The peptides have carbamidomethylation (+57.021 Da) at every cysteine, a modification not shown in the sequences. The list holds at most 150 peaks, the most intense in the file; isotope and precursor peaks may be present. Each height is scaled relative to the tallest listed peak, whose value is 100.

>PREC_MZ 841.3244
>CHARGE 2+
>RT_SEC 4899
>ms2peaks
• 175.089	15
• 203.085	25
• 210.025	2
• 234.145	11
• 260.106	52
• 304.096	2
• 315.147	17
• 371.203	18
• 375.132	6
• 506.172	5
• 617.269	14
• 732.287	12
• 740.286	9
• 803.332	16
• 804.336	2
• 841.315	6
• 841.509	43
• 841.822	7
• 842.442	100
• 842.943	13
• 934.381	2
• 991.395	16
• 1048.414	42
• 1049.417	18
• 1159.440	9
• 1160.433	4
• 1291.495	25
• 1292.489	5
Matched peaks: 234.15 -> y2, 371.20 -> y3, 617.27 -> y5, 803.33 -> y7, 934.38 -> y8, 991.40 -> y9, 1048.41 -> y10, 1291.50 -> y12, 740.29 -> y14++, 203.09 -> b2, 260.11 -> b3, 506.17 -> b5, 1159.44 -> y11-NH3, 175.09 -> a2, 304.10 -> internal-GMD, 375.13 -> internal-MDQ, 804.34 -> y7 M+1, 1049.42 -> y10 M+1, 1292.49 -> y12 M+1
First choice: MAGMDQGGMADMDHSK [99%]
Precursor error: -1.3 ppm | Bonds covered: 11 of 15 | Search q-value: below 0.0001 | From protein: Copper resistance protein A (copA-II, Q88C03) | Location: 457-472 | Taxon: Pseudomonas putida | Precursor neutral mass: 1680.634 Da

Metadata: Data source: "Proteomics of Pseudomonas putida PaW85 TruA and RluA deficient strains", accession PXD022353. Source organism: Pseudomonas putida KT2440. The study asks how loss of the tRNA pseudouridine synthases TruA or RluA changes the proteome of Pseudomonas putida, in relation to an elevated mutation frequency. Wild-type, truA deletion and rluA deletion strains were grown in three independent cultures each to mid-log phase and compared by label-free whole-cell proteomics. The sample was digested using trypsin. Data were collected on LTQ Orbitrap XL.